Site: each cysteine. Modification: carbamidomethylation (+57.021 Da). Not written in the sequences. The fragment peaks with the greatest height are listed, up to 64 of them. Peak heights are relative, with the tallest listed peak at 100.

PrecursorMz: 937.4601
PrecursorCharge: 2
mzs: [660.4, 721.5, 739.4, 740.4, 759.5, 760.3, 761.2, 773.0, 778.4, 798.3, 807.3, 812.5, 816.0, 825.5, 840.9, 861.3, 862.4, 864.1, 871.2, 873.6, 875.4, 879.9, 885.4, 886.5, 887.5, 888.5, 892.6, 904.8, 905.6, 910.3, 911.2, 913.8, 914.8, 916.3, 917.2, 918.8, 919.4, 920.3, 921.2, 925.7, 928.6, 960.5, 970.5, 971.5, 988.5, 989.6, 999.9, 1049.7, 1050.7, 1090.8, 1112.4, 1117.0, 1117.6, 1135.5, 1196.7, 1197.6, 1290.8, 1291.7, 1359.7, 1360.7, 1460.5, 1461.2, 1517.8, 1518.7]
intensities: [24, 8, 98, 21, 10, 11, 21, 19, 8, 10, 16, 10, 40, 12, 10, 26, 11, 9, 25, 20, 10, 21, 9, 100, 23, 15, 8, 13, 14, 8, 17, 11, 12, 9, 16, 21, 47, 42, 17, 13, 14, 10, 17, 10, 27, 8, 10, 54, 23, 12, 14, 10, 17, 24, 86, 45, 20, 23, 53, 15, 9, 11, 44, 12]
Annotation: 739.4 [y7], 886.5 [y8], 1049.7 [y9], 1196.7 [y10], 1359.7 [y11], 1517.8 [y13], 759.5 [y13(2+)], 816.0 [y14(2+)], 825.5 [b7], 988.5 [b8], 1135.5 [b9], 660.4 [b6-H2O], 970.5 [b8-H2O], 960.5 [a8], 928.6 [precursor-H2O(2+)], 740.4 [y7 M+1], 887.5 [y8 M+1], 971.5 [b8-H2O M+1], 989.6 [b8 M+1], 1050.7 [y9 M+1], 1197.6 [y10 M+1], 1360.7 [y11 M+1], 1518.7 [y13 M+1]
Call: DQIGTYFYFPSTGLHK (99%)
PTMs: none | Calculated monoisotopic mass: 1872.9046 Da | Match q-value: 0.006 | Protein: Uncharacterized protein (KP509_02G005300, A0A8T2V325) | Taxon: Ceratopteris richardii

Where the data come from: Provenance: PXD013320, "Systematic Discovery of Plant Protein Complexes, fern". Sampled organism(s): Ceratopteris richardii. Conditions of this sample: run type: fraction series; material: frond extract; extract: native extract, size exclusion chromatography. Digestion: trypsin. Acquisition instrument: Orbitrap Fusion. Fragment m/z values are accurate only to about 0.5.